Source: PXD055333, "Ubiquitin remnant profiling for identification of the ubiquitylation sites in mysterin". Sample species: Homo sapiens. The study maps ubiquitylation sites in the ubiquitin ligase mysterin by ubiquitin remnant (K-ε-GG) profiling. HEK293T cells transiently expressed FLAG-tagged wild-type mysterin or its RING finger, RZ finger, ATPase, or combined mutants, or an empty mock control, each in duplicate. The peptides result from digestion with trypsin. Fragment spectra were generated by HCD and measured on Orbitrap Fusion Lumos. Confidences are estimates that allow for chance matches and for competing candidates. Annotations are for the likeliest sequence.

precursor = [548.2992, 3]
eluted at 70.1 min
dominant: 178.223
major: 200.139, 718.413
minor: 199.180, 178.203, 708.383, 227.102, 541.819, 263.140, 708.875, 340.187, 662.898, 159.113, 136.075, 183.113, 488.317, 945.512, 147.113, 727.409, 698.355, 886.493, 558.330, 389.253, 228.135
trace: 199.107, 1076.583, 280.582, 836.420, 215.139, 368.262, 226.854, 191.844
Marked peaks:
200.139 a2
718.413 y5
708.383 y11++
340.187 LPE internal
488.317 y3
147.113 y1
698.355 b6
389.253 y2
228.135 b2
1076.583 y8
Rank 1: NLPEIMNITEVK(+114.04)K
Confidence: 98%
Alternatives: nothing close
Precursor error: -0.1 ppm
Cleavages seen: 7 of 12
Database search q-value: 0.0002
Taxon: Homo sapiens
Neutral mass: 1641.876 Da
Residues whose order the peaks leave open: N1-L2, P3-I5, N7-I8, T9-E10